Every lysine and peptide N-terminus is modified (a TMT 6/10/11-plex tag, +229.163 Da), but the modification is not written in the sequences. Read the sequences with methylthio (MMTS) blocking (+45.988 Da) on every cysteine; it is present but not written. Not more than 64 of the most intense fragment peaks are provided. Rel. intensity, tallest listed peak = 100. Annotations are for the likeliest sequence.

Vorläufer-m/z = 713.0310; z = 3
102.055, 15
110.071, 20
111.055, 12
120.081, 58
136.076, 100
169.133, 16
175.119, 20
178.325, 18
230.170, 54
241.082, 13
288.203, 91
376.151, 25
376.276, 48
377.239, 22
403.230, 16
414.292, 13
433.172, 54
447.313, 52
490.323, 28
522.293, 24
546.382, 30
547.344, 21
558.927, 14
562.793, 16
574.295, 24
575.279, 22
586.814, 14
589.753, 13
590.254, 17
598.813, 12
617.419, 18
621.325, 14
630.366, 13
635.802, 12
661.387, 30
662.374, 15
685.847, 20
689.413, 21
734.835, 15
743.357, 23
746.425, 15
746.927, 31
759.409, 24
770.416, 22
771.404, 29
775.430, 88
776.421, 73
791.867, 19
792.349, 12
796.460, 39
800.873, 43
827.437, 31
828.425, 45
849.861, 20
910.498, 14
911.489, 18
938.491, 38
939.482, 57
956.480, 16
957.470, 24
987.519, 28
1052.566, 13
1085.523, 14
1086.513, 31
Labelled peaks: 136.076 imm(Y) | 288.203 y2 | 776.421 b5 | 120.081 imm(F) | 939.482 b6 | 230.170 intact tag | 827.437 y8 | 661.387 b4 | 490.323 b2 | 574.295 y5 | 770.416 y7 | 377.239 b1 | 547.344 b3 | 175.119 y1 | 911.489 a6 | 956.480 y9 | 403.230 y3 | 102.055 imm(E) | 1085.523 y10 | 1052.566 b7
Best match: FLGNN[Deamidated]YLEEGPVGNDIR
Posterior probability: 0.55
Competing matches: FLGN[Deamidated]NYLEEGPVGNDIR (prob. 0.25); FLGNNYLEEGPVGN[Deamidated]DIR (prob. 0.05); FLGNNYLEEGPVGNDIR picked at isotope +1 (prob. 0.05)

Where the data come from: organism=Mus musculus. Conditions of this sample: strain: C57BL/6J; material: quadriceps muscle; extract: TiO2 phosphopeptide enrichment (acetyl-lysine flow-through); sex: male; mixed groups: young, aged, aged + Corylin, pooled reference. Proteins were subjected to digestion with trypsin. MS/MS acquired on Orbitrap Fusion Lumos.